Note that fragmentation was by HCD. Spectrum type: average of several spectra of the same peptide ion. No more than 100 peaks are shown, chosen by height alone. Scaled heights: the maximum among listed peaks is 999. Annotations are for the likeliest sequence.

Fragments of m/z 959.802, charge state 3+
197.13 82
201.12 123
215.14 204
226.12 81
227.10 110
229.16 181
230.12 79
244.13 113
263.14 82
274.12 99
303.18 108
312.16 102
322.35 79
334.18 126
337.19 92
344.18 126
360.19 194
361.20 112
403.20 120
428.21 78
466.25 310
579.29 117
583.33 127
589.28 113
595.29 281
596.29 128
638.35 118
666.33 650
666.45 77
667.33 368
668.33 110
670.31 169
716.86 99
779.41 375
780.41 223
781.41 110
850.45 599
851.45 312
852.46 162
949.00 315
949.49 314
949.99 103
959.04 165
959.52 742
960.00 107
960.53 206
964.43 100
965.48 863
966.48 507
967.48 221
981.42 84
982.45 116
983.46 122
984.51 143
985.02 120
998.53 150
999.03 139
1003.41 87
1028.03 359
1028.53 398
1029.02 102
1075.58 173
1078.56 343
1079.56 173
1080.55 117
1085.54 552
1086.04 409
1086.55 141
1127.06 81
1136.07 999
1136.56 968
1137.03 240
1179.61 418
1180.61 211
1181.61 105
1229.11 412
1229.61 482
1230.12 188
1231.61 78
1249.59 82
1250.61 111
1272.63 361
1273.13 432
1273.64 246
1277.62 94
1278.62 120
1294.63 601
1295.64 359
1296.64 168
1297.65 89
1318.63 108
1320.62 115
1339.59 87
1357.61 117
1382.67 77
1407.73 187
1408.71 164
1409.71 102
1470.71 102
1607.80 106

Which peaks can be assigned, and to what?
{"303.18": "y2 +QR", "466.25": "y3 +Y", "595.29": "y4 +E", "666.33": "y5 +A", "779.41": "y6 +L", "850.45": "y7 +A", "965.48": "y8 +D", "1078.56": "y9 +L", "1179.61": "y10 +T", "1294.63": "y11 +D", "1407.73": "y12 +L", "1085.54": "y20++", "1136.07": "y21++ +T", "1229.11": "y22++ +W", "1272.63": "y23++ +S", "1382.67": "y25++ +GY", "334.18": "b3 +LGY", "1357.61": "b13", "1470.71": "b14 +L", "1277.62": "y11-NH3", "1127.06": "y21-H2O++", "403.20": "b4-H2O", "589.28": "b5-H2O", "1339.59": "b13-H2O", "197.13": "int. TL-H2O", "201.12": "int. SL", "215.14": "int. TL", "274.12": "int. SW", "596.29": "y4 isotope", "667.33": "y5 isotope", "668.33": "y5 2nd isotope", "780.41": "y6 isotope", "781.41": "y6 2nd isotope", "851.45": "y7 isotope", "852.46": "y7 2nd isotope", "966.48": "y8 isotope", "967.48": "y8 2nd isotope", "1079.56": "y9 isotope", "1080.55": "y9 2nd isotope", "1086.04": "y20++ isotope", "1086.55": "y20++ 2nd isotope", "1136.56": "y21++ isotope", "1180.61": "y10 isotope", "1181.61": "y10 2nd isotope", "1229.61": "y22++ isotope", "1230.12": "y22++ 2nd isotope", "1273.13": "y23++ isotope", "1273.64": "y23++ 2nd isotope", "1278.62": "y11-NH3 isotope", "1295.64": "y11 isotope", "1296.64": "y11 2nd isotope", "1297.65": "y11 3rd isotope", "1408.71": "y12 isotope", "1409.71": "y12 2nd isotope"}

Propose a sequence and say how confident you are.
* LGYSWTDSAPAVSLLDTLDALAEYQR and a sodium ion in place of a proton (+21.982 Da), position not fixed by the fragments 99%